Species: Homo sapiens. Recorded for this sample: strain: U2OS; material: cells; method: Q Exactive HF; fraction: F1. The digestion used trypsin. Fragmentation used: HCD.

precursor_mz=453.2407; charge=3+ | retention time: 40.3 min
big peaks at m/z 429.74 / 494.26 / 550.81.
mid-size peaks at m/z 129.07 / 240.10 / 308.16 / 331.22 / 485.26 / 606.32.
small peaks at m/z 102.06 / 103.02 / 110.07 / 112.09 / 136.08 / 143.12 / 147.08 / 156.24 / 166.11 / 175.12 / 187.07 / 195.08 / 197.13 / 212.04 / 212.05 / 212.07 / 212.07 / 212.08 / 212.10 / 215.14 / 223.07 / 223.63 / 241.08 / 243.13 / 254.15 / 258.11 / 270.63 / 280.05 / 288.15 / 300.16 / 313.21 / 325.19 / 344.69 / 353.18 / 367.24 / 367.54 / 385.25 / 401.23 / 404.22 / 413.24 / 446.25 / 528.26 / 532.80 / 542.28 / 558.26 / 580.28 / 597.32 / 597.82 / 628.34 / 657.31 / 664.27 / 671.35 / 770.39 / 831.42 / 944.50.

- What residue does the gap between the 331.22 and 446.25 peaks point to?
  A residue mass of 115.03, that of aspartate (D), matches the observed gap of 115.03.

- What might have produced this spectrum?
  EQIEGLIEDRR - very high, 99%

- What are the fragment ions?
  175.12 [y1] | 331.22 [y2] | 166.11 [y2 2+] | 446.25 [y3] | 223.63 [y3 2+] | 288.15 [y4 2+] | 344.69 [y5 2+] | 401.23 [y6 2+] | 429.74 [y7 2+] | 494.26 [y8 2+] | 550.81 [y9 2+] | 367.54 [y9 3+] | 258.11 [b2] | 313.21 [y2-H2O] | 558.26 [y4-NH3] | 671.35 [y5-NH3] | 485.26 [y8-H2O 2+] | 606.32 [y10-NH3 2+] | 240.10 [b2-H2O] | 241.08 [b2-NH3] | 353.18 [b3-H2O] | 102.06 [a1] | 187.07 [int. EG] | 215.14 [int. IE-CO] | 243.13 [int. IE] | 300.16 [int. IEG] | 413.24 [int. IEGL] | 112.09 [imm. R-NH3]